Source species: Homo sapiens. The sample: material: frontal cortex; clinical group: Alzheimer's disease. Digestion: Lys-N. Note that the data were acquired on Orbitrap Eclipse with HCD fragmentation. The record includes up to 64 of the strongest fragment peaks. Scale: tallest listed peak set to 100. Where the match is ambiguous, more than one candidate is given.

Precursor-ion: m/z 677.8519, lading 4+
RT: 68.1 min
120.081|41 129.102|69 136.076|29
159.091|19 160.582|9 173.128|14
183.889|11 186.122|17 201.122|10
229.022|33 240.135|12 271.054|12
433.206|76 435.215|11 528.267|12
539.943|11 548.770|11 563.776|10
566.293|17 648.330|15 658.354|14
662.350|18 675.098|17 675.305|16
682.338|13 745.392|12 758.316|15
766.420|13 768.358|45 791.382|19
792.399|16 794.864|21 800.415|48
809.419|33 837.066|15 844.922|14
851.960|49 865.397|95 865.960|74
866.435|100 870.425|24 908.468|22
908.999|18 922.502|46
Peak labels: 566.29 (y4); 768.36 (y6 +SD); 865.40 (y7 +P); 433.21 (y7^2+); 809.42 (b14^2+); 539.94 (b14^3+); 865.96 (b15^2+ +L); 922.50 (b16^2+ +L); 745.39 (y13-H2O^2+); 800.42 (b14-H2O^2+); 136.08 (immonium Y)
Proposed peptides:
* KSRSEQLTDRSEISLLPSDIDRY [0.60]